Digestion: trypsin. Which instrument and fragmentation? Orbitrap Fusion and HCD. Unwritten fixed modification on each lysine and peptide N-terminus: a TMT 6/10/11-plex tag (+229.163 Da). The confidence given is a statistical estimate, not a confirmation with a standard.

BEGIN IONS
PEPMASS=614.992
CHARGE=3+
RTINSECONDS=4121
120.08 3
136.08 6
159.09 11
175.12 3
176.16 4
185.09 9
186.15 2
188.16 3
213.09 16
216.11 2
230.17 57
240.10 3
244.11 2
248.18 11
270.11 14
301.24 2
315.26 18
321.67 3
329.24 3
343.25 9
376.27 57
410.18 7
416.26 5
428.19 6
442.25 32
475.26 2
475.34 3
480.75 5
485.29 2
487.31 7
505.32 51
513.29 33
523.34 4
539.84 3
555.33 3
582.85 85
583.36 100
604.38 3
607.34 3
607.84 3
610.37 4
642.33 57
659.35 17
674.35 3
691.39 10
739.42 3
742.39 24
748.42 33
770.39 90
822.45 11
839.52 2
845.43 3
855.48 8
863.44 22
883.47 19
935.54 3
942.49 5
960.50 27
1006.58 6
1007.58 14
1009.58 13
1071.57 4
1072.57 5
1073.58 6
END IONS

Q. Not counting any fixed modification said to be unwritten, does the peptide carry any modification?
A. No modifications to list.

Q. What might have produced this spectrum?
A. PDAEQLPDGWEK
Match probability: 99%
Lower-ranked matches: none in contention

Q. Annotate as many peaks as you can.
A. b5 770.39; y1 376.27; cleaved tag 230.17; b4 642.33; y2 505.32; y4 748.42; b3 513.29; b2 442.25; y6 960.50; a5 742.39; y5 863.44; b6 883.47; int PD 213.09; int PDG 270.11; imm(W) 159.09; y3 691.39; int PD-CO 185.09; a6 855.48; y2-H2O 487.31; y7 1073.58; y6++ 480.75; y6-H2O 942.49; y5-H2O 845.43; a3 485.29; int GW 244.11; int GW-CO 216.11

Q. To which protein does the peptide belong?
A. Putative peptidyl-prolyl cis-trans isomerase dodo (dod, P54353), residues 2 to 13.

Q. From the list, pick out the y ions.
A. y1, y2, y3, y4, y5, y6 and y7.

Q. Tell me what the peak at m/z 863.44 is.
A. m/z 863.44 represents y5, namely the last 5 residues (DGWEK), charge 1+.